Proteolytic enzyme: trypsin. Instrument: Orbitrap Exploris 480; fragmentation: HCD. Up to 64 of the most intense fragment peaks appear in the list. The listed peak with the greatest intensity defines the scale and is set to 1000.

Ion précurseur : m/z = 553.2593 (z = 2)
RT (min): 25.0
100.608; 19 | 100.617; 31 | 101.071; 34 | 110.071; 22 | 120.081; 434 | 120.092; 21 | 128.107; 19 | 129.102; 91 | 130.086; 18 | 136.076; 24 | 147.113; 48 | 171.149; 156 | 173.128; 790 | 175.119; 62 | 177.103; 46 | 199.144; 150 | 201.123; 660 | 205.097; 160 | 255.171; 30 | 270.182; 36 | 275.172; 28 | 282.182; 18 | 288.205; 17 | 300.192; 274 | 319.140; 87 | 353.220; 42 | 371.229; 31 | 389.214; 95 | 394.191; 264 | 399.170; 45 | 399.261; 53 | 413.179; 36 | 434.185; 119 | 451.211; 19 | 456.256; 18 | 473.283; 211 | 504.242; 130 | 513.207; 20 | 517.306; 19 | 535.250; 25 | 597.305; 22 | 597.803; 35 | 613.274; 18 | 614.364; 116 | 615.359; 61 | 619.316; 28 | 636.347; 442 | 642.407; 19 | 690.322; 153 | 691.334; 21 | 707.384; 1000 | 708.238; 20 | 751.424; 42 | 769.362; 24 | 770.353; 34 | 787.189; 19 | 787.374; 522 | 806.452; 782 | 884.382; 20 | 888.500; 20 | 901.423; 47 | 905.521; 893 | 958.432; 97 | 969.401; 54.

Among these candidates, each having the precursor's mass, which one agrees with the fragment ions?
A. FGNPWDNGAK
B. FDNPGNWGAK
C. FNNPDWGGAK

A
How many b and y ions match? 12 for A, 3 for B and 3 for C.

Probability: 99%
Interpreted peaks:
- F immonium, 120.081
- y1-H2O, 129.102
- y1-NH3, 130.086
- y1, 147.113
- a2, 177.103
- y2-NH3, 201.123
- b2, 205.097
- y3, 275.172
- b3, 319.140
- y4, 389.214
- y7^2+, 394.191
- b4-NH3, 399.170
- y8^2+, 451.211
- y5, 504.242
- int(NPWD), 513.207
- y6, 690.322
- y7-H2O, 769.362
- y7-NH3, 770.353
- y7, 787.374
- y8-NH3, 884.382
- y8, 901.423
- y9, 958.432